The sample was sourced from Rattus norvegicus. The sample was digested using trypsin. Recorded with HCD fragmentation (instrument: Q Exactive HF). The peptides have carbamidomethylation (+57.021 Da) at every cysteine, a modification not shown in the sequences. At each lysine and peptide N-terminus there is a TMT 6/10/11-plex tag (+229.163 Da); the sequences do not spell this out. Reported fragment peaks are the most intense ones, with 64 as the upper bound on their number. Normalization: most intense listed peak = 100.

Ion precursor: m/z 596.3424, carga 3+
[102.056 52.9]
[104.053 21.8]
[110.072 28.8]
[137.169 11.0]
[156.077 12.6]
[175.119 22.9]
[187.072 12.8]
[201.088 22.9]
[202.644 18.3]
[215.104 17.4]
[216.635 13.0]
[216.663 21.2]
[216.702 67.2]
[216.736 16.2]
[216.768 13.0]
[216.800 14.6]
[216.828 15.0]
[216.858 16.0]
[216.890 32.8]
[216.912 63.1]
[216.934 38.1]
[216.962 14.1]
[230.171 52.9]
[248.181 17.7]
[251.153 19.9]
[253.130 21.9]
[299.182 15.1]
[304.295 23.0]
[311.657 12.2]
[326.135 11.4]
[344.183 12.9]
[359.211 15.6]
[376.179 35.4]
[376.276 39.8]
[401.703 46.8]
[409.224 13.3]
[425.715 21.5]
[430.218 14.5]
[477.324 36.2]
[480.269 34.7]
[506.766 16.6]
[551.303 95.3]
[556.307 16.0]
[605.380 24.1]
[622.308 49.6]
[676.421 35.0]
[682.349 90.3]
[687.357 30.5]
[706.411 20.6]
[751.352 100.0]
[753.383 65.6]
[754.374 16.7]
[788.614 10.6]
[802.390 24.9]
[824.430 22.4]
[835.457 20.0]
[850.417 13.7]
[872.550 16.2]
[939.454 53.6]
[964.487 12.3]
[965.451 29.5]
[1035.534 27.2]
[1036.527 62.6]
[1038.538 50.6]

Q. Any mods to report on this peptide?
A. Yes. What should be reported: deamidation on N2.

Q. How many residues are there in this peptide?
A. A total of 12 residues.

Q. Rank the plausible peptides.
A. RN(+0.98)GEDIPVAQTK
P(correct): 98%
Runners-up: -

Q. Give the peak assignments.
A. 230.171 = intact tag; 102.056 = immonium E; 401.703 = b5(2+); 376.276 = y1; 477.324 = y2; 676.421 = y4; 687.357 = b4; 802.390 = b5; 605.380 = y3; 251.153 = b2(2+); 506.766 = b7(2+); 872.550 = y6; 556.307 = b8(2+); 344.183 = b4(2+)